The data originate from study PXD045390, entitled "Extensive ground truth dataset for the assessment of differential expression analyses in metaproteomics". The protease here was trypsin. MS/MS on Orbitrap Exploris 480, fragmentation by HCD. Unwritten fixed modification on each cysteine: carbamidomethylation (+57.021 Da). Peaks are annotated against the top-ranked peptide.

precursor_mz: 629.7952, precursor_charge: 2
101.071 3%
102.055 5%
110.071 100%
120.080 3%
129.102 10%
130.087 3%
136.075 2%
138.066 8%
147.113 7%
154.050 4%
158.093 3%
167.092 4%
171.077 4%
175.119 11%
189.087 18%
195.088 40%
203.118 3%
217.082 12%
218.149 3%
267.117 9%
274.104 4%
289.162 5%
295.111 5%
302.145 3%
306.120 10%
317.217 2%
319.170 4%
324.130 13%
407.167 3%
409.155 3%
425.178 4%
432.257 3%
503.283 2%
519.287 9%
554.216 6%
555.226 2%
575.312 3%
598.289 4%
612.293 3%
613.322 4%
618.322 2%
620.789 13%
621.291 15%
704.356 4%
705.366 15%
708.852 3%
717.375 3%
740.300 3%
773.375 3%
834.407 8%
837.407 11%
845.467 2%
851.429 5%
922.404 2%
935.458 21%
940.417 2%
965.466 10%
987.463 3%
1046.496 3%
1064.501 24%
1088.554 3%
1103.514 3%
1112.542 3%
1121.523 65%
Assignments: y1 175.119 | y3 319.170 | y4 432.257 | y5 519.287 | y6 705.366 | y7 834.407 | y8 935.458 | y9 1064.501 | y10 1121.523 | b2 195.088 | b3 324.130 | b4 425.178 | b5 554.216 | b6 740.300 | b8 940.417 | y1-NH3 158.093 | y3-NH3 302.145 | y9-H2O 1046.496 | y10-H2O 1103.514 | b3-H2O 306.120 | b4-H2O 407.167 | b8-H2O 922.404 | a2 167.092 | parent-H2O^2+ 620.789 | E immonium 102.055 | H immonium 110.071 | parent-H2O^2+ isotope 621.291
First choice: HGETEWSLSGR, probability 99%
Chemical formula: C53H79N17O19
Theoretical neutral mass: 1257.5738 Da
Mass error: +1.6 ppm
Intensity explained: 69%
Backbone bonds with an ion: 9 of 10
Precursor neutral mass: 1257.576 Da
Residues the ladder does not order: S9-G10
Looks chimeric with: M[+15.9949]FNFEDANKK, charge 2, m/z 630.29; its peaks: y1 147.113 | b2 295.111 | b3 409.155 | y5 575.312 | y6 704.356 | y7 851.429 | y8 965.466 | y9 1112.542